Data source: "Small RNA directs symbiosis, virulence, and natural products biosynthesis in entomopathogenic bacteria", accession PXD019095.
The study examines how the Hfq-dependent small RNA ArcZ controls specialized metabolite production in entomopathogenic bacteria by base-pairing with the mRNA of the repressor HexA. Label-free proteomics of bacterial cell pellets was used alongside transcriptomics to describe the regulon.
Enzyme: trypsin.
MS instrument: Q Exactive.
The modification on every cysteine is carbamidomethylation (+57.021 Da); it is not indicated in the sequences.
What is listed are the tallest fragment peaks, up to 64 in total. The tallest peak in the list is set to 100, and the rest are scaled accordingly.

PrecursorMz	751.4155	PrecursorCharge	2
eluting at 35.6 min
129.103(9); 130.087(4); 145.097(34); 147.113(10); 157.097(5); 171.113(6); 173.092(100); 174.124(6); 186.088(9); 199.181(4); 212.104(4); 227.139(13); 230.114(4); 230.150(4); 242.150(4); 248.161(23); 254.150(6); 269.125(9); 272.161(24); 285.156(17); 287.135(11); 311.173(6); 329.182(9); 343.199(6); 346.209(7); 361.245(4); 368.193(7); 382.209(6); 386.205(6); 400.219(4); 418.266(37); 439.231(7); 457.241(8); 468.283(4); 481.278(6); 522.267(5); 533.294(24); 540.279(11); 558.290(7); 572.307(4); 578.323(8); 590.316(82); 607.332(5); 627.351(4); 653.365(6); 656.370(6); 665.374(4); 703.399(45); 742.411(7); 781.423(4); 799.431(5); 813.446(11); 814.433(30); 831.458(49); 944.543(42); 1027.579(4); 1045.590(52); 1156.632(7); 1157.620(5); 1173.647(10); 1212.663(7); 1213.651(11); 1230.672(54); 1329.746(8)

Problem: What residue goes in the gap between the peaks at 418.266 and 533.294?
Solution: gap=115.028; residue=asparagine (N) with deamidation; residue mass=115.027

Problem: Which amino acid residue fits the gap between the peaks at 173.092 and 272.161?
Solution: The gap comes to 99.069. The residue that fits is valine (V), residue mass 99.068.

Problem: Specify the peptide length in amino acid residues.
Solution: Length: 15 residues.

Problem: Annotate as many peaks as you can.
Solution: 147.113 -> y1, 248.161 -> y2, 361.245 -> y3, 418.266 -> y4, 533.294 -> y5, 590.316 -> y6, 703.399 -> y7, 831.458 -> y8, 944.543 -> y9, 1045.590 -> y10, 1173.647 -> y11, 1230.672 -> y12, 1329.746 -> y13, 665.374 -> y13(2+), 173.092 -> b2, 272.161 -> b3, 329.182 -> b4, 457.241 -> b5, 558.290 -> b6, 799.431 -> b8, 129.103 -> y1-H2O, 130.087 -> y1-NH3, 230.150 -> y2-H2O, 572.307 -> y6-H2O, 343.199 -> y7-H2O(2+), 813.446 -> y8-H2O, 814.433 -> y8-NH3, 1027.579 -> y10-H2O, 1156.632 -> y11-NH3, 578.323 -> y11-H2O(2+), 1212.663 -> y12-H2O, 1213.651 -> y12-NH3, 607.332 -> y12-NH3(2+), 656.370 -> y13-H2O(2+), 254.150 -> b3-H2O, 311.173 -> b4-H2O, 439.231 -> b5-H2O, 540.279 -> b6-H2O, 653.365 -> b7-H2O, 781.423 -> b8-H2O, 145.097 -> a2, 742.411 -> parent-H2O(2+), 157.097 -> VG internal, 171.113 -> AV internal, 186.088 -> GQ internal, 212.104 -> QT-H2O internal, 230.114 -> QT internal, 242.150 -> IQ internal, 269.125 -> GQT-H2O internal, 285.156 -> VGQ internal, 287.135 -> GQT internal, 386.205 -> VGQT internal, 400.219 -> GQTI internal, 1157.620 -> y11-NH3 M+1

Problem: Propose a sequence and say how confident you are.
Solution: TAVGQTIQIGN(+0.98)GITK
Confidence: very high, 99%
Other possibilities: none found

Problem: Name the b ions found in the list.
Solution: b2, b3, b4, b5, b6 and b8.